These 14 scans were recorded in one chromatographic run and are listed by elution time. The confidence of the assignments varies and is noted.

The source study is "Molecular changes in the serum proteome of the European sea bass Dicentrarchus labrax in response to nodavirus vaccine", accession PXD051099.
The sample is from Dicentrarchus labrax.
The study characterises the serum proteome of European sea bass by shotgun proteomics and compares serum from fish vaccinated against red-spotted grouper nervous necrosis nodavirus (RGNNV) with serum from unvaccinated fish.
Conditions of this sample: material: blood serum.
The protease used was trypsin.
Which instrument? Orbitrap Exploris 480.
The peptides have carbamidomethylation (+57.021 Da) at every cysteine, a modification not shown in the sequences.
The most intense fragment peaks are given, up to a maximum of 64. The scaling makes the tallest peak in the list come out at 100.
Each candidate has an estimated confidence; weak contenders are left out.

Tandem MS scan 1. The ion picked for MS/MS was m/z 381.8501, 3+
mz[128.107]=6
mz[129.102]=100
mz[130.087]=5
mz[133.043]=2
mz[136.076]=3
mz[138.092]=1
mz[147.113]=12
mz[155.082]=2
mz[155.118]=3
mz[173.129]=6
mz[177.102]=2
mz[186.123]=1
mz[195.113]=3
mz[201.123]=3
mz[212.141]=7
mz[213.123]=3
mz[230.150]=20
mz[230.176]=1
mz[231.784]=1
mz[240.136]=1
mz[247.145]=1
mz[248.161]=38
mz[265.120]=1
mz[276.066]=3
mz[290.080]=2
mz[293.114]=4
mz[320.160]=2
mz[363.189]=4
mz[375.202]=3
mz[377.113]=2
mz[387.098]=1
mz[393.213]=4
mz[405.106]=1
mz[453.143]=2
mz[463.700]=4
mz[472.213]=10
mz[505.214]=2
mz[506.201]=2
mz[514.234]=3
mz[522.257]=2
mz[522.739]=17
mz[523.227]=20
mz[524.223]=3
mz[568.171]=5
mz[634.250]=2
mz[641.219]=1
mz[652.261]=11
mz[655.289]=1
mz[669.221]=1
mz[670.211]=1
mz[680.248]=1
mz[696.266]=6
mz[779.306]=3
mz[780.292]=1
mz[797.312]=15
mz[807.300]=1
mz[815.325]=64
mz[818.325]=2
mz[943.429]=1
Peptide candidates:
1. VTKYECDTK (very high, 99%)
Modifications: only the fixed ones
Error: +0.6 ppm
Peak annotations:
147.113 y1
248.161 y2
363.189 y3
652.261 y5
815.325 y6
943.429 y7
472.213 y7²⁺
522.739 y8²⁺
201.123 b2
129.102 y1-H2O
130.087 y1-NH3
230.150 y2-H2O
505.214 y4-H2O
634.250 y5-H2O
797.312 y6-H2O
463.700 y7-NH3²⁺
173.129 a2
265.120 int(YE-CO)
276.066 int(CD)
290.080 int(EC)
293.114 int(YE)
375.202 int(TKY-H2O)
377.113 int(CDT)
387.098 int(ECD-H2O)
393.213 int(TKY)
405.106 int(ECD)
453.143 int(YEC)
522.257 int(TKYE)
568.171 int(YECD)
133.043 imm. C(cam)
136.076 imm. Y

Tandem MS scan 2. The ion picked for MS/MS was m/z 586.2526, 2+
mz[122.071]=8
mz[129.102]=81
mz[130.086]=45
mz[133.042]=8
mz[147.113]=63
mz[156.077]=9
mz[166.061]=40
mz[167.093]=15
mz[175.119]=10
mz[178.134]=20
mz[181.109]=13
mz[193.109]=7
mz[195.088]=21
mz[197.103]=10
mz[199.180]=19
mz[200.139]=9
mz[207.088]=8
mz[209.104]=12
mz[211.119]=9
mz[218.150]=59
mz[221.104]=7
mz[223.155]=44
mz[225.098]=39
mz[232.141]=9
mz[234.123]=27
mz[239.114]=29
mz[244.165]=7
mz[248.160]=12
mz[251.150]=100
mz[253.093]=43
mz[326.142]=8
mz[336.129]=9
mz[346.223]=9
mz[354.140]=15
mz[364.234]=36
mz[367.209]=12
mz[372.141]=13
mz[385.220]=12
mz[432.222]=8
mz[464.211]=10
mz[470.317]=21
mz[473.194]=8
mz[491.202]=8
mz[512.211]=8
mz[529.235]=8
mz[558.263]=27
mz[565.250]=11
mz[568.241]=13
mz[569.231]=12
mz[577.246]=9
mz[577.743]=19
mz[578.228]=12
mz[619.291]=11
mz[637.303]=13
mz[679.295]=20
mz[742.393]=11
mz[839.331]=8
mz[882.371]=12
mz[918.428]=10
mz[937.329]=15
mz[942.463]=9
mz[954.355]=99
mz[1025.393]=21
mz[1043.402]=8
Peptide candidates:
1. RCFTNCDAK (very high, 99%)
Modifications: only the fixed ones
Error: -0.3 ppm
Peak annotations:
147.113 y1
218.150 y2
464.211 b3
565.250 b4
679.295 b5
839.331 b6
954.355 b7
1025.393 b8
129.102 y1-H2O
130.086 y1-NH3
200.139 y2-H2O
937.329 b7-NH3
577.246 precursor-H2O²⁺
577.743 precursor-NH3²⁺
133.042 imm. C(cam)

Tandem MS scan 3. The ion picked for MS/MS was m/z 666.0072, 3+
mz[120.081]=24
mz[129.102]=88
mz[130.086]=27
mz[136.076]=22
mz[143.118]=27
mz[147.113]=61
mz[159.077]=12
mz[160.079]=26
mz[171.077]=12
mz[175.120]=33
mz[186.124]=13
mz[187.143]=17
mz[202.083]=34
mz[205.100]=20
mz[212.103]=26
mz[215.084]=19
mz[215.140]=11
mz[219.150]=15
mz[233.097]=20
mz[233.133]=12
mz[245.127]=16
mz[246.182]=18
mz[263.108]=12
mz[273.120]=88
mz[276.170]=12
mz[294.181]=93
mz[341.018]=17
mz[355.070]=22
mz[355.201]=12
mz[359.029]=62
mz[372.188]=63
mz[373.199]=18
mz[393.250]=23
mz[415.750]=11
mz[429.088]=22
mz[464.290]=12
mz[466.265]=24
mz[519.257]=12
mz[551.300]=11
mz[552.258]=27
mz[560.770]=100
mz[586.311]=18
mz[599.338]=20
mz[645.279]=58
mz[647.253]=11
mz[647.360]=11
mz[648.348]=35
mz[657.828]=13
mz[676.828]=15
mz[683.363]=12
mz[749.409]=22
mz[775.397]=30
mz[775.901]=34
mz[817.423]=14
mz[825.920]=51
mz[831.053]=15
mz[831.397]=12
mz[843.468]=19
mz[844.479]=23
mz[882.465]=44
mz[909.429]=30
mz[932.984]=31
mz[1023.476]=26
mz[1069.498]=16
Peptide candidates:
1. MTLTGQYHYLDDKVRR (high, 90%)
Modifications: none
Error: +0.1 ppm
Peak annotations:
175.120 y1
775.397 y12²⁺
825.920 y13²⁺
882.465 y14²⁺
932.984 y15²⁺
233.097 b2
817.423 y13-NH3²⁺
215.084 b2-H2O
205.100 a2
136.076 imm. Y
775.901 y12²⁺ 13C

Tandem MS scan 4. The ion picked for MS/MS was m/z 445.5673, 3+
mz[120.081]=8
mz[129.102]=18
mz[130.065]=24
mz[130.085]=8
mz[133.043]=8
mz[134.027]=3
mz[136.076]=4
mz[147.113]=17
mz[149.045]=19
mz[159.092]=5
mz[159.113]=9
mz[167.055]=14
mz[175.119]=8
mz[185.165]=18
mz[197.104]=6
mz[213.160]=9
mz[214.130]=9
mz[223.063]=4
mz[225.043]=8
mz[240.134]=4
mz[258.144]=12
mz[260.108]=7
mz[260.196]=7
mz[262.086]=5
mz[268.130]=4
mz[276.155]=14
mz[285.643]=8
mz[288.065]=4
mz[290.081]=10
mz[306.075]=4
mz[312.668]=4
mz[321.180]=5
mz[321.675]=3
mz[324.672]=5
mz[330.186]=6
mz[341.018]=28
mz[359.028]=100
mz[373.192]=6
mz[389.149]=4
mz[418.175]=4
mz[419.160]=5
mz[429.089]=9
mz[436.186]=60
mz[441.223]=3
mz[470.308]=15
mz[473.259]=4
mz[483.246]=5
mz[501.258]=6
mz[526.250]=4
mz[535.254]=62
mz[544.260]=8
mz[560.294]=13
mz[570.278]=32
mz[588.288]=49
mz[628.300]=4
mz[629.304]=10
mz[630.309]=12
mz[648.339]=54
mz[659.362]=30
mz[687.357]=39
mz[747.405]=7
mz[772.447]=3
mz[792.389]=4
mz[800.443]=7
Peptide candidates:
1. GRWTSVLVCEK (very high, 99%)
Modifications: only the fixed ones
Error: -0.9 ppm
Peak annotations:
147.113 y1
276.155 y2
436.186 y3
535.254 y4
268.130 y4²⁺
648.339 y5
324.672 y5²⁺
747.405 y6
214.130 b2
501.258 b4
588.288 b5
687.357 b6
800.443 b7
129.102 y1-H2O
130.085 y1-NH3
258.144 y2-H2O
418.175 y3-H2O
419.160 y3-NH3
197.104 b2-NH3
483.246 b4-H2O
570.278 b5-H2O
285.643 b5-H2O²⁺
473.259 a4
560.294 a5
659.362 a6
772.447 a7
185.165 int(VL-CO)
213.160 int(VL)
260.108 int(VC)
262.086 int(CE-CO)
290.081 int(CE)
373.192 int(LVC)
389.149 int(VCE)
133.043 imm. C(cam)
159.092 imm. W

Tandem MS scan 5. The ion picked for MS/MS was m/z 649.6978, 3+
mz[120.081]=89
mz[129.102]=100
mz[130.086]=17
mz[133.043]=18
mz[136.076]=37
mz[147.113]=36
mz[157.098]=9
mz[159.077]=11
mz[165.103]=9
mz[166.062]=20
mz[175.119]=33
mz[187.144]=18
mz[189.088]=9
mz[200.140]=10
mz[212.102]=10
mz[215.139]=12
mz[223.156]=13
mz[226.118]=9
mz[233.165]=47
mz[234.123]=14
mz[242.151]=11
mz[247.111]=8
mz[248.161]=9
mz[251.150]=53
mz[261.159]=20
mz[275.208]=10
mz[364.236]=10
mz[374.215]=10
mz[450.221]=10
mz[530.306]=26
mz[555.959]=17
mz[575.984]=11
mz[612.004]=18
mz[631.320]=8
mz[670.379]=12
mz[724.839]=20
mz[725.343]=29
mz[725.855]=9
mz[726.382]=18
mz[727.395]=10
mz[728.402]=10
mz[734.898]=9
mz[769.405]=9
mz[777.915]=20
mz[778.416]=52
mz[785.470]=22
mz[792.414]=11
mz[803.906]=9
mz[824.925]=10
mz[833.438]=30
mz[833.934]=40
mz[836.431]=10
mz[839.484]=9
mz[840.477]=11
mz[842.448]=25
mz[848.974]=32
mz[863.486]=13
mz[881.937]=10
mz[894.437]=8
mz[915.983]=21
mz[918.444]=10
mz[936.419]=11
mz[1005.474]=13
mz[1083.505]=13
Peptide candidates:
1. LHLQLQGDKEPNWLKK (high, 90%)
Modifications: none
Error: -1.1 ppm
Peak annotations:
147.113 y1
275.208 y2
785.470 y6
728.402 y12²⁺
848.974 y14²⁺
612.004 y15³⁺
251.150 b2
364.236 b3
129.102 y1-H2O
130.086 y1-NH3
223.156 a2

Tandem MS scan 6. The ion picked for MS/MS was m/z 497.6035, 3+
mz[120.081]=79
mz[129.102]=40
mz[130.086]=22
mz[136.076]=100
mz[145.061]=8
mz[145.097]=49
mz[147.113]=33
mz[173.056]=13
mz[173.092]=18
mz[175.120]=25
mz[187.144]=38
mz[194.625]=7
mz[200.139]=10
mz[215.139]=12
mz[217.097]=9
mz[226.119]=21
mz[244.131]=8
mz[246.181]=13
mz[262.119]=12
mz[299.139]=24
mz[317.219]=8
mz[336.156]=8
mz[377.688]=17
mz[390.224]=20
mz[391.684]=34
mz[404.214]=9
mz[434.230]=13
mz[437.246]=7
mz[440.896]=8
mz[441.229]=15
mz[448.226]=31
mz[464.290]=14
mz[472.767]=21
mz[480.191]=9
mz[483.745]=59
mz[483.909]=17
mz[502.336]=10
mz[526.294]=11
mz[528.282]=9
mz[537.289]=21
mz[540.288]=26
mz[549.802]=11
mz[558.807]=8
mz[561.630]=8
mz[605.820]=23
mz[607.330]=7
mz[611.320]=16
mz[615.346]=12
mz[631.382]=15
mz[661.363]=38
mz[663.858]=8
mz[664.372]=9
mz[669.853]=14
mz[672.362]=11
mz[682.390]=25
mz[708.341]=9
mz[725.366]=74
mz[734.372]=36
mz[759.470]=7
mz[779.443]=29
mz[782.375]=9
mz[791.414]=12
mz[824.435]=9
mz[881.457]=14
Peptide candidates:
1. FNIENNKETLLR (very high, 99%)
Modifications: none
Error: -0.1 ppm
Peak annotations:
175.120 y1
502.336 y4
631.382 y5
759.470 y6
558.807 y9²⁺
615.346 y10²⁺
672.362 y11²⁺
262.119 b2
549.802 y9-H2O²⁺
663.858 y11-NH3²⁺
120.081 imm. F

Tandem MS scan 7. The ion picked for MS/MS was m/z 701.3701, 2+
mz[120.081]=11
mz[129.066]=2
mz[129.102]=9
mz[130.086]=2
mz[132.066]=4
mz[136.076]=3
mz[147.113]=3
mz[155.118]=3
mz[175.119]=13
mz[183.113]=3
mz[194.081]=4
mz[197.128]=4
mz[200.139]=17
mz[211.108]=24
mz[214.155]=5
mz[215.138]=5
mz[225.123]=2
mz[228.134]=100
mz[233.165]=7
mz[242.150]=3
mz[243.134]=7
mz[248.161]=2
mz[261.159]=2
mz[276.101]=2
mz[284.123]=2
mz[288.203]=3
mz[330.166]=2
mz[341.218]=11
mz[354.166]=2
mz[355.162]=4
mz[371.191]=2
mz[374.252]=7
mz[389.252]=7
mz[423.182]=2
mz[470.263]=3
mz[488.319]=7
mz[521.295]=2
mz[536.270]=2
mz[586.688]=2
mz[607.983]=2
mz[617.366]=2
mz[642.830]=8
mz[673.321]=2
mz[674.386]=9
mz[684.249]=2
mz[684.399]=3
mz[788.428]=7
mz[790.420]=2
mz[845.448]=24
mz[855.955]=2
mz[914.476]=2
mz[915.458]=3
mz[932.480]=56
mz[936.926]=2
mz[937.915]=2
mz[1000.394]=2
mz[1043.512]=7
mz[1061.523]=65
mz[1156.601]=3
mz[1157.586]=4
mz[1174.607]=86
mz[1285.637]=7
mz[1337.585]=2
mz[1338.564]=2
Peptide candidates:
1. VQIESGNGEVTLR (very high, 99%)
Modifications: none
Error: -0.2 ppm
Peak annotations:
175.119 y1
288.203 y2
389.252 y3
488.319 y4
617.366 y5
674.386 y6
788.428 y7
845.448 y8
932.480 y9
1061.523 y10
1174.607 y11
228.134 b2
341.218 b3
470.263 b4
914.476 y9-H2O
915.458 y9-NH3
1043.512 y10-H2O
1156.601 y11-H2O
1157.586 y11-NH3
1285.637 y12-NH3
642.830 y12-H2O²⁺
211.108 b2-NH3
200.139 a2
197.128 int(TL-H2O)
214.155 int(QI-CO)
215.138 int(TL)
225.123 int(IE-H2O)
242.150 int(QI)
243.134 int(IE)
330.166 int(IES)
371.191 int(QIE)

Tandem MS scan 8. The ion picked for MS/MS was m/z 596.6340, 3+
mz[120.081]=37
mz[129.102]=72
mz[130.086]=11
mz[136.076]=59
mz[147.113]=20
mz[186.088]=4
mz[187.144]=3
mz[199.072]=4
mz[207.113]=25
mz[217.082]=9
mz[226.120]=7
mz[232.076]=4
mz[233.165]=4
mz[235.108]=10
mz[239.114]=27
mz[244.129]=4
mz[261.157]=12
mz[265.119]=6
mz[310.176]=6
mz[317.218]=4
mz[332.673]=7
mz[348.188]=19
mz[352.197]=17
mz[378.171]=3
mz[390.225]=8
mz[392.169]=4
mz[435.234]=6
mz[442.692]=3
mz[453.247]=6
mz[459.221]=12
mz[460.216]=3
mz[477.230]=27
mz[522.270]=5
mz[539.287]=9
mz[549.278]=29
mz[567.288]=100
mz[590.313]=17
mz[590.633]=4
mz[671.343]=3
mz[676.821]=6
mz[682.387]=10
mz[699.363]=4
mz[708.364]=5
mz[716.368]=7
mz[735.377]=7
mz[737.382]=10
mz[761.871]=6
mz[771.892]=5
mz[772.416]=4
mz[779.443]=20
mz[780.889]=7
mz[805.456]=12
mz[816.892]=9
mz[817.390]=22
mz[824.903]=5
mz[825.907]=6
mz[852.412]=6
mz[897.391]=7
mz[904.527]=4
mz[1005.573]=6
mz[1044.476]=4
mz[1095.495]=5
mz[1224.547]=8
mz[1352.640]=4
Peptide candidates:
1. DEKSDAHTVFQNVGLK (high, 90%)
Modifications: none
Error: -2.7 ppm
Peak annotations:
147.113 y1
317.218 y3
805.456 y7
904.527 y8
1005.573 y9
708.364 y13²⁺
772.416 y14²⁺
392.169 b7²⁺
442.692 b8²⁺
129.102 y1-H2O
130.086 y1-NH3
699.363 y13-H2O²⁺
217.082 a2
590.633 precursor-H2O³⁺
120.081 imm. F

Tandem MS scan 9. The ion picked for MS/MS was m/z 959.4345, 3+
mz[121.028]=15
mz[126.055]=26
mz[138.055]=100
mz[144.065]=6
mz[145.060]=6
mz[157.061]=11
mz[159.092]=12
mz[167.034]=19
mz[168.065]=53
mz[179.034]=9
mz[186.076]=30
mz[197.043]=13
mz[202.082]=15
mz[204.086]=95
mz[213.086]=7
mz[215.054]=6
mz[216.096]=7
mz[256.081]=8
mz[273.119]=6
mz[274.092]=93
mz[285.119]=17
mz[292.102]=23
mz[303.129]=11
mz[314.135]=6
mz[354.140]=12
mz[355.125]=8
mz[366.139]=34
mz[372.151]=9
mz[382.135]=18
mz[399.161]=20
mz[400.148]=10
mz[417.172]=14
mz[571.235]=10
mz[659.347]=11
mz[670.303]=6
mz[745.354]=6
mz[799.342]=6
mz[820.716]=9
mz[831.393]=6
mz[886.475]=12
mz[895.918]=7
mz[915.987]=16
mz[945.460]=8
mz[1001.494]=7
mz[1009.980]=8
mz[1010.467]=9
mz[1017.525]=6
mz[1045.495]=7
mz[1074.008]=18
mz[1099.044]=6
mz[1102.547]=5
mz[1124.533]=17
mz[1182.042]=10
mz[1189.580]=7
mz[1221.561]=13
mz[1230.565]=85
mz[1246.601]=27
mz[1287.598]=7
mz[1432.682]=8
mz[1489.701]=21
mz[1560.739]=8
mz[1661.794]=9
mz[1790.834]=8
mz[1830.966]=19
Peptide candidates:
1. SGGTNPDTGAEVETAGWGSTDNLGSRPDK (very high, 99%)
Modifications: none
Error: -1.4 ppm
Peak annotations:
659.347 y6
886.475 y8
1001.494 y9
1102.547 y10
1189.580 y11
1246.601 y12
1432.682 y13
1489.701 y14
745.354 y14²⁺
1560.739 y15
1661.794 y16
831.393 y16²⁺
1790.834 y17
895.918 y17²⁺
945.460 y18²⁺
1009.980 y19²⁺
1045.495 y20²⁺
1074.008 y21²⁺
1124.533 y22²⁺
1182.042 y23²⁺
1230.565 y24²⁺
1287.598 y25²⁺
145.060 b2
202.082 b3
303.129 b4
417.172 b5
1221.561 y24-H2O²⁺
285.119 b4-H2O
399.161 b5-H2O
400.148 b5-NH3
216.096 int(GGT)
273.119 int(GTN)
314.135 int(PDT)
571.235 int(PDTGAE)
159.092 imm. W

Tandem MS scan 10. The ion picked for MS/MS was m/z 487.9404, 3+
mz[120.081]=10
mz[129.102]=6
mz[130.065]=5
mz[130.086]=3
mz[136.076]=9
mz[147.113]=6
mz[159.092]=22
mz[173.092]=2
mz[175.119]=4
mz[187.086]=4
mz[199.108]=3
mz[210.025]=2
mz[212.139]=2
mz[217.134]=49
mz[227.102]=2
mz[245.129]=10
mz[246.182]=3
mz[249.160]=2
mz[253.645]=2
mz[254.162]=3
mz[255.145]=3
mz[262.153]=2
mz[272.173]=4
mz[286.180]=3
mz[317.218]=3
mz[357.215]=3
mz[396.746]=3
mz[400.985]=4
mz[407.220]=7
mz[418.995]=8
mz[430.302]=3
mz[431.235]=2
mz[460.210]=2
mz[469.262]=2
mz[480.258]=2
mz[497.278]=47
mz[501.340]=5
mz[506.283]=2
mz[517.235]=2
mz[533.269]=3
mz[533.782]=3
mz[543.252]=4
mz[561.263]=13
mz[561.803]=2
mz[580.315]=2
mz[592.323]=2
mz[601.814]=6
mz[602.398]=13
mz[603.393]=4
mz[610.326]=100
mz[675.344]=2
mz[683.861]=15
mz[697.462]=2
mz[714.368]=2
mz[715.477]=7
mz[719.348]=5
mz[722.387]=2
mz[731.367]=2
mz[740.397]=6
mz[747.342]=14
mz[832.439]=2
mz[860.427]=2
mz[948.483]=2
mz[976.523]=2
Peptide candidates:
1. RESSTWLTALAVK (very high, 99%)
Modifications: none
Error: +0.4 ppm
Peak annotations:
147.113 y1
246.182 y2
317.218 y3
430.302 y4
501.340 y5
715.477 y7
561.263 b5
747.342 b6
860.427 b7
129.102 y1-H2O
130.086 y1-NH3
697.462 y7-H2O
543.252 b5-H2O
533.269 a5
719.348 a6
357.215 int(TALA)
159.092 imm. W

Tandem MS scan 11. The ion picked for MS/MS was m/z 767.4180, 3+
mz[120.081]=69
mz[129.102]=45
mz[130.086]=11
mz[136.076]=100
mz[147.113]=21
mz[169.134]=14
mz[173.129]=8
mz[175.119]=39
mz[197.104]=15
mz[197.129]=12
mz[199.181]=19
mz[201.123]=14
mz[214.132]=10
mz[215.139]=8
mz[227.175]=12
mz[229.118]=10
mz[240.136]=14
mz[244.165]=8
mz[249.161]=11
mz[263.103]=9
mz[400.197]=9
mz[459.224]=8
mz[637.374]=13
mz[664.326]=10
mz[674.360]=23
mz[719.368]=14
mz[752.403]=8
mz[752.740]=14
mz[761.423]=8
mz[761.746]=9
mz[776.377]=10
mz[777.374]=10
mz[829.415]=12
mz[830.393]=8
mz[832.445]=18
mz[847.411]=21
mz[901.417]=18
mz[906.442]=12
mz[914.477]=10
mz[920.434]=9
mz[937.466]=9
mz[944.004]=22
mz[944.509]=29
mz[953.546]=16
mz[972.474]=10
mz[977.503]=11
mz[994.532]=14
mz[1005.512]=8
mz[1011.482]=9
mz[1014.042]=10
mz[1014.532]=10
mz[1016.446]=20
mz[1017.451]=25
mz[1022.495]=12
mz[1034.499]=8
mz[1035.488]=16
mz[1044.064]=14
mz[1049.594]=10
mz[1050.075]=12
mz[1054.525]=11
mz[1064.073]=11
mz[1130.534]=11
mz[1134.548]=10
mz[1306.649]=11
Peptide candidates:
1. GRVTPVLTEYLYRDYISVR (high, 90%)
Modifications: none
Error: -0.1 ppm
Peak annotations:
175.119 y1
637.374 y5
752.403 y6
674.360 y10²⁺
944.004 y15²⁺
994.532 y16²⁺
1044.064 y17²⁺
214.132 b2
953.546 b9
832.445 b14²⁺
1014.042 b17²⁺
1054.525 y8-NH3
197.104 b2-NH3
1005.512 b17-NH3²⁺
761.423 precursor-H2O³⁺
761.746 precursor-NH3³⁺
136.076 imm. Y
944.509 y15²⁺ 13C

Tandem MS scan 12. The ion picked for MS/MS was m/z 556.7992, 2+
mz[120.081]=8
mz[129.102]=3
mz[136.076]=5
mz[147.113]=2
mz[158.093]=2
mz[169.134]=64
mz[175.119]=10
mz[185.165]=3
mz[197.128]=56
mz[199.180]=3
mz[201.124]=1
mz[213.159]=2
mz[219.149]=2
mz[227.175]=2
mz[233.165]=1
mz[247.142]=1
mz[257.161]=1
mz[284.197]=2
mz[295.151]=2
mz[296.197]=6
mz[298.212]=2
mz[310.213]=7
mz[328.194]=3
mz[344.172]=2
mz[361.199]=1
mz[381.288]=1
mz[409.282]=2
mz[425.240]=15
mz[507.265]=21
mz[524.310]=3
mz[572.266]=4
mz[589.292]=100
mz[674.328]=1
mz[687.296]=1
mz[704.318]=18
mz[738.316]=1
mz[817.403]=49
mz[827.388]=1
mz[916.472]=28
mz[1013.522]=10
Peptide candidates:
1. VPVLDPMWR (very high, 99%)
Modifications: none
Error: -0.9 ppm
Peak annotations:
175.119 y1
361.199 y2
589.292 y4
295.151 y4²⁺
704.318 y5
817.403 y6
916.472 y7
1013.522 y8
507.265 y8²⁺
197.128 b2
296.197 b3
409.282 b4
524.310 b5
158.093 y1-NH3
344.172 y2-NH3
572.266 y4-NH3
687.296 y5-NH3
169.134 a2
381.288 a4
185.165 int(VL-CO)
213.159 int(VL)
310.213 int(PVL)
425.240 int(PVLD)

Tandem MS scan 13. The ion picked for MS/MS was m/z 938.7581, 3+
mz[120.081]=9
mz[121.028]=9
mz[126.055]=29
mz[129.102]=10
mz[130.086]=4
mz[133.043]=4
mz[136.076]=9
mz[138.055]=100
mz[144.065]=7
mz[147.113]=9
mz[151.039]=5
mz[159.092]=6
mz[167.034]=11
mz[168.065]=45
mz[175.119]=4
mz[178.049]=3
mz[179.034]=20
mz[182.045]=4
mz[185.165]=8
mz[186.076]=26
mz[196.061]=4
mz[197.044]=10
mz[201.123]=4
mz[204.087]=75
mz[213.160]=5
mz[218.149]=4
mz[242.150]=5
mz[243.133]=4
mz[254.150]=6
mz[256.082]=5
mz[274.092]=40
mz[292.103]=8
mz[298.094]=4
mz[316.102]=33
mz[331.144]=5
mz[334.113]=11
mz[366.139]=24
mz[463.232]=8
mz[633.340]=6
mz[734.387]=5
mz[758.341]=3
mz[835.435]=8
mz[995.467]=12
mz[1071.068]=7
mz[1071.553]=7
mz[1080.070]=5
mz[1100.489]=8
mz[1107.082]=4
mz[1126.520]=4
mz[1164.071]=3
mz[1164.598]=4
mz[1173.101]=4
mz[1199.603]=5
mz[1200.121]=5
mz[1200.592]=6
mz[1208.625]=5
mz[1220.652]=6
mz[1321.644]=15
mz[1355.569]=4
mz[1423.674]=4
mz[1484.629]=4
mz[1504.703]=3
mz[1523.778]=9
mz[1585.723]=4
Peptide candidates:
1. IVQEQCCVTVLEDNMCTTGINMAK (high, 90%)
Modifications: only the fixed ones
Error: -0.1 ppm
Peak annotations:
147.113 y1
218.149 y2
463.232 y4
633.340 y6
734.387 y7
835.435 y8
995.467 y9
1126.520 y10
1355.569 y12
1484.629 y13
213.160 b2
758.341 b6
129.102 y1-H2O
130.086 y1-NH3
201.123 y2-NH3
1100.489 b9-H2O
185.165 a2
133.043 imm. C(cam)

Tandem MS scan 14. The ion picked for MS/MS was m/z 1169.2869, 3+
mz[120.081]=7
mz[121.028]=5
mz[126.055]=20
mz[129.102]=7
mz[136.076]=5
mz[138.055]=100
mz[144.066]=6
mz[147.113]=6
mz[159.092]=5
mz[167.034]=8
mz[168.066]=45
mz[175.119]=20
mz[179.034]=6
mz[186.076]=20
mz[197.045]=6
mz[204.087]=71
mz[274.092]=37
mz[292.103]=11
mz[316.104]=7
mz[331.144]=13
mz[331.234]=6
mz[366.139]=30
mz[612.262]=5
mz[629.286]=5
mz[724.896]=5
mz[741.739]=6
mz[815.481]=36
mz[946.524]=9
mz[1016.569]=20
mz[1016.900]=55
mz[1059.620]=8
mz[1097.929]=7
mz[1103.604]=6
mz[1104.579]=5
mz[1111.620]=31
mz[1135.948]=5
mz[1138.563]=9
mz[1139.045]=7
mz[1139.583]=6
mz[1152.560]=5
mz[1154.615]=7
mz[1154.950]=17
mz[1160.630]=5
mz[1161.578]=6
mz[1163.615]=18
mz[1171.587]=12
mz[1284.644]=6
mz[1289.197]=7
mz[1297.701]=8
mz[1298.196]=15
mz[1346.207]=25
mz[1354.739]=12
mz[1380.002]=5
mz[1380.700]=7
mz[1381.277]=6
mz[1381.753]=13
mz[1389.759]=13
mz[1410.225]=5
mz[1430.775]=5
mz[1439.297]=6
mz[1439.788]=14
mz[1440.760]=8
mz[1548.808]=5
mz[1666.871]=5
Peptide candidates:
1. TNQDGLVALSAVDSGLFTLRPTYRDPVTMVLR (low, 60%)
2. anything else (low, 40%)
Peak annotations:
175.119 y1
815.481 y7
1111.620 y19²⁺
1297.701 y23²⁺
1389.759 y25²⁺
1439.297 y26²⁺
629.286 b6
1284.644 b13
1346.207 b25²⁺
1160.630 y20-NH3²⁺
1289.197 y23-NH3²⁺
1430.775 y26-NH3²⁺
612.262 b6-NH3
1163.615 precursor-NH3³⁺
120.081 imm. F
136.076 imm. Y
1298.196 y23²⁺ 13C
1439.788 y26²⁺ 13C